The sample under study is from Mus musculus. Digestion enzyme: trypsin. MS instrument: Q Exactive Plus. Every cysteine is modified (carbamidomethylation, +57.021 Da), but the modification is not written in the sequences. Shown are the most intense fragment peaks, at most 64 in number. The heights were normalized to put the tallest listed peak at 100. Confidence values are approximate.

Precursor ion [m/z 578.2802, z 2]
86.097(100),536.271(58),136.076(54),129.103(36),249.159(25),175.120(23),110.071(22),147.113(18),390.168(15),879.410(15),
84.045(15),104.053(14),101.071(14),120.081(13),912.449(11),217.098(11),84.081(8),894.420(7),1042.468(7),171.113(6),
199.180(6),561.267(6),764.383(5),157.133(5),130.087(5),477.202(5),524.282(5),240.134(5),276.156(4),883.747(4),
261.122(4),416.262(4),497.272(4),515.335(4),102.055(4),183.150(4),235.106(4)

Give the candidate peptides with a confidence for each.
IYDEVPYEK
Est. probability: 0.99

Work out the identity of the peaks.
{"Imm-L/I": 86.097, "y4": 536.271, "Imm-Y": 136.076, "y1-H2O": 129.103, "a2": 249.159, "y1": 147.113, "int. PYE": 390.168, "y7": 879.410, "Imm-E-H2O": 84.045, "Imm-K-NH3": 84.081, "y8": 1042.468, "y6": 764.383, "y1-NH3": 130.087, "y2": 276.156, "int. PY": 261.122, "Imm-E": 102.055}

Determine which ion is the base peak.
m/z 86.097 is Imm-L/I: the immonium ion of leucine or isoleucine.